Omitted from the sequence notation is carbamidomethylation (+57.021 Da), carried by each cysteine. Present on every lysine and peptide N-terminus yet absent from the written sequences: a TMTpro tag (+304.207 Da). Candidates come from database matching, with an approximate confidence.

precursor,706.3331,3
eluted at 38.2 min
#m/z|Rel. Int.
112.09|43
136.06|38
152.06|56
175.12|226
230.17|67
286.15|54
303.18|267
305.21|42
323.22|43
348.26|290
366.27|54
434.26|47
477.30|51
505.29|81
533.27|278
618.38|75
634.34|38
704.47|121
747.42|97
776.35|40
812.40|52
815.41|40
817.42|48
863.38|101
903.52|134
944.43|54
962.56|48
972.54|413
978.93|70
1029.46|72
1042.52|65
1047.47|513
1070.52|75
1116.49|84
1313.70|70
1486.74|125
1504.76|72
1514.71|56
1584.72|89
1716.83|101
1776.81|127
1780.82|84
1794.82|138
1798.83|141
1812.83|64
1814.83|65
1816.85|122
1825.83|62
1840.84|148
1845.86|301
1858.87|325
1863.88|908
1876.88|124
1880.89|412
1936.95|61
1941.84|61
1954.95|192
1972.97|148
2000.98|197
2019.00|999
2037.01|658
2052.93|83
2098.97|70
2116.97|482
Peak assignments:
R-NH3 immonium 112.09
y1 175.12
y2-NH3 286.15
y2 303.18
cleaved tag 305.21
a1 348.26
a2 477.30
b2 505.29
y4 533.27
b3 618.38
b4 747.42
y6 776.35
y7 863.38
b5 903.52
b6-H3PO4 972.54
y9-H2O 1029.46
a6 1042.52
y9 1047.47
b6 1070.52
y10-H3PO4 1116.49
b11-H3PO4 1486.74
y13-H3PO4 1514.71
b11 1584.72
b13-H3PO4 1716.83
precursor 2116.97
What it could be:
1. AELERS(+79.97)PSSQDTEQR - secure
Theoretical neutral mass: 2115.9758 Da; Mass error: +0.8 ppm; Matched intensity: 38%; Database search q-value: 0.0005; Source protein: Torsin-1A-interacting protein 2 (Tor1aip2, Q6P752); Residues: 97-111

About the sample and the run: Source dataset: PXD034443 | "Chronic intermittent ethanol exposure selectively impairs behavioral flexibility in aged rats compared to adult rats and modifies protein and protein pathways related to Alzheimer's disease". This one is from Rattus norvegicus. Sample details: material: hippocampus; time: aged (70 weeks old at start); extract: phosphopeptide enrichment; tmt mix: ethanol gavage and water gavage rats; fraction: 11. Peptides were generated by digestion with trypsin. Instrument of acquisition: Q Exactive HF.